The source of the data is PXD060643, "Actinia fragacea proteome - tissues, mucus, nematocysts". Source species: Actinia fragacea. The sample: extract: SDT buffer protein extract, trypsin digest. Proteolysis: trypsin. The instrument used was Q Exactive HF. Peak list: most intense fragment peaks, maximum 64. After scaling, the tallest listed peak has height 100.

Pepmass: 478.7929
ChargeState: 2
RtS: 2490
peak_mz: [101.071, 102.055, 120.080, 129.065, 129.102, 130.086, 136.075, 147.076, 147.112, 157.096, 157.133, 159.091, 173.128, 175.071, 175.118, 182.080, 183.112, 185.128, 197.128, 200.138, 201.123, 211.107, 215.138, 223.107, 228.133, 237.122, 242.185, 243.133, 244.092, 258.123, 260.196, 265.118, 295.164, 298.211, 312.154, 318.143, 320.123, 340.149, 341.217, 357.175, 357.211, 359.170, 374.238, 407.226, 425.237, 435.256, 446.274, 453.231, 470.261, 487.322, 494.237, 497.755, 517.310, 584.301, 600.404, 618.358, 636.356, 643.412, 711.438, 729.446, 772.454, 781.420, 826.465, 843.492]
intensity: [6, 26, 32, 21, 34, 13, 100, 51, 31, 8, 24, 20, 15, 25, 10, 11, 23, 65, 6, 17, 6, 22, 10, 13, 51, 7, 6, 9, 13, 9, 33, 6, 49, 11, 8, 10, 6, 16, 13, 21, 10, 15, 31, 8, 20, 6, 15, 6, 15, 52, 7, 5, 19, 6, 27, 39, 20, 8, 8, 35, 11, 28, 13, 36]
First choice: LNELLNIK
Conf.: 99%
Could also be: none
Modifications: none; Formula: C43H77N11O13; Backbone bonds with an ion: 7 of 7; From protein: ZP domain-containing protein-like (LOC116286477, A0A6P8H8V9); Measured neutral mass: 955.571 Da
Peaks accounted for:
m/z 102.055: immonium E
m/z 129.102: y1-H2O
m/z 130.086: y1-NH3
m/z 147.112: y1
m/z 200.138: a2
m/z 211.107: b2-NH3
m/z 228.133: b2
m/z 242.185: y2-H2O
m/z 260.196: y2
m/z 340.149: b3-NH3
m/z 341.217: int. LLN
m/z 357.175: b3
m/z 357.211: y3-NH3
m/z 374.238: y3
m/z 453.231: b4-NH3
m/z 470.261: b4
m/z 487.322: y4
m/z 600.404: y5
m/z 711.438: y6-H2O
m/z 729.446: y6
m/z 826.465: y7-NH3
m/z 843.492: y7